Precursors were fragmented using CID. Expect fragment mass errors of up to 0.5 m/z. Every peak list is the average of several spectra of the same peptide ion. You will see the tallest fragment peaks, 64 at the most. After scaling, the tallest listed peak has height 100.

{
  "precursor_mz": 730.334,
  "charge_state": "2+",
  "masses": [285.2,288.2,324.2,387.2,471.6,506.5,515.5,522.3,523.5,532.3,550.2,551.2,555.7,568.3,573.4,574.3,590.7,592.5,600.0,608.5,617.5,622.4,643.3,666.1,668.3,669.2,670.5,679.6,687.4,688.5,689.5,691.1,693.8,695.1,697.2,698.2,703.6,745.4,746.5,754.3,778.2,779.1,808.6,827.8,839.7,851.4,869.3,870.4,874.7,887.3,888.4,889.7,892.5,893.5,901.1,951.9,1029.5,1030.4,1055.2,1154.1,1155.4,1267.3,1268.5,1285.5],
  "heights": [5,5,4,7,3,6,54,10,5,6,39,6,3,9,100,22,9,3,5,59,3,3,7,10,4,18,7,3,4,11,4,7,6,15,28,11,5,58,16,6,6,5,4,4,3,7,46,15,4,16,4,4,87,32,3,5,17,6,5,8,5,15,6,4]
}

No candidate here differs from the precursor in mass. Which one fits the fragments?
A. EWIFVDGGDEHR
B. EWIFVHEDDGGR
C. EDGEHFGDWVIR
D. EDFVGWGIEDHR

Select C (EDGEHFGDWVIR).

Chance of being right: 0.99
Marked peaks: 288.2 [y2] | 387.2 [y3] | 573.4 [y4] | 688.5 [y5] | 745.4 [y6] | 892.5 [y7] | 1029.5 [y8] | 515.5 [y8^2] | 608.5 [y10^2] | 666.1 [y11^2] | 568.3 [b5] | 887.3 [b8] | 1285.5 [b11] | 550.2 [b5-18] | 697.2 [b6-18] | 754.3 [b7-18] | 869.3 [b8-18] | 687.4 [a6] | 574.3 [y4 isotope] | 689.5 [y5 isotope] | 698.2 [b6-18 isotope] | 746.5 [y6 isotope] | 870.4 [b8-18 isotope] | 888.4 [b8 isotope] | 893.5 [y7 isotope] | 1030.4 [y8 isotope]